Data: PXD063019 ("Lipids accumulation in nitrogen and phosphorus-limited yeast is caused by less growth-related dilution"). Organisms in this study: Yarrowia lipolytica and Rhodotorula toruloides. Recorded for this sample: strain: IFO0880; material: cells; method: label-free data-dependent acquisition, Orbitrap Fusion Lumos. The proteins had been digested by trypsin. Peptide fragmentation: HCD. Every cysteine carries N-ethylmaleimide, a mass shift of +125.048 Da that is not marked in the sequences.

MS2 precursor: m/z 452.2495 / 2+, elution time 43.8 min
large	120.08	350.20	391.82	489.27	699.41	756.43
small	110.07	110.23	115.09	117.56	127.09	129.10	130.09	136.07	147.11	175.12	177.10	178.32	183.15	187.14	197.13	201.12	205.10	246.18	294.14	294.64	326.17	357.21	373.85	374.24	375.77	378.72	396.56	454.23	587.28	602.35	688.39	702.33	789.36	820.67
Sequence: FGPIDQVK (0.99)
Molecular formula: C42H66N10O12 | Calculated monoisotopic mass: 902.4862 Da | Precursor error: -1.9 ppm | Bond coverage: 7 of 7 | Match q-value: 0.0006
Interpreted peaks:
Imm-F: 120.08
y1-H2O: 129.10
y1-NH3: 130.09
y1: 147.11
a2: 177.10
b2: 205.10
y2: 246.18
int. PID: 326.17
y6++: 350.20
y3-NH3: 357.21
y3: 374.24
y7++: 378.72
int. PIDQ: 454.23
y4: 489.27
y5: 602.35
y6: 699.41
y7: 756.43